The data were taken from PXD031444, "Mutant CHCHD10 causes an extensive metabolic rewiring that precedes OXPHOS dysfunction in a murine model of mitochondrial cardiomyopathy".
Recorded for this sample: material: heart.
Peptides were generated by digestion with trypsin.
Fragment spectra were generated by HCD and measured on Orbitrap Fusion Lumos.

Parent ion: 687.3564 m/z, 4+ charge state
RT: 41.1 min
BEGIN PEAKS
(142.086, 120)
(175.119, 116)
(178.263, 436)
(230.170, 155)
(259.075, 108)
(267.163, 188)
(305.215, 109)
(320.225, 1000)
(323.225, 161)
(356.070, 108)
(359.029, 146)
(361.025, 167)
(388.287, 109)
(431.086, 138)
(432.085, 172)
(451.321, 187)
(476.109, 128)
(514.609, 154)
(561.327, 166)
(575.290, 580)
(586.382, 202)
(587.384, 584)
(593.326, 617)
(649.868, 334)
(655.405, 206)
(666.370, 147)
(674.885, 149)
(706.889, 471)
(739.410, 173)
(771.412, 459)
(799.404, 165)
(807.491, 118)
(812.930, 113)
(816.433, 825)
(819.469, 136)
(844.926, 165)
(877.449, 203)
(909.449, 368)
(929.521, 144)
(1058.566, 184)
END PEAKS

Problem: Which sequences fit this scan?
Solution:
- [+304.2071]-K[+304.2071]M[+15.9949]EGDLNEM[+15.9949]EIQLSQANR - 0.99

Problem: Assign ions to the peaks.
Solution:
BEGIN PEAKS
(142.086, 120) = ?
(175.119, 116) = y1
(178.263, 436) = ?
(230.170, 155) = ?
(259.075, 108) = ?
(267.163, 188) = ?
(305.215, 109) = cleaved tag
(320.225, 1000) = ?
(323.225, 161) = ?
(356.070, 108) = ?
(359.029, 146) = ?
(361.025, 167) = ?
(388.287, 109) = ?
(431.086, 138) = ?
(432.085, 172) = ?
(451.321, 187) = ?
(476.109, 128) = ?
(514.609, 154) = ?
(561.327, 166) = ?
(575.290, 580) = y5
(586.382, 202) = ?
(587.384, 584) = ?
(593.326, 617) = b5(2+)
(649.868, 334) = b6(2+)
(655.405, 206) = ?
(666.370, 147) = ?
(674.885, 149) = ?
(706.889, 471) = b7(2+)
(739.410, 173) = ?
(771.412, 459) = b8(2+)
(799.404, 165) = y7-NH3
(807.491, 118) = ?
(812.930, 113) = ?
(816.433, 825) = y7
(819.469, 136) = ?
(844.926, 165) = b9(2+)
(877.449, 203) = ?
(909.449, 368) = b10(2+)
(929.521, 144) = y8
(1058.566, 184) = y9
END PEAKS

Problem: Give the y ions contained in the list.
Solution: y1, y5, y7, y8 and y9.

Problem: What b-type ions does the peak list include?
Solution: b5, b6, b7, b8, b9 and b10.

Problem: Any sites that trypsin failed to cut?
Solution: 1, after K1.

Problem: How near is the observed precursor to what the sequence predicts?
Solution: We calculate m/z 687.3553, so the error is +1.5 ppm.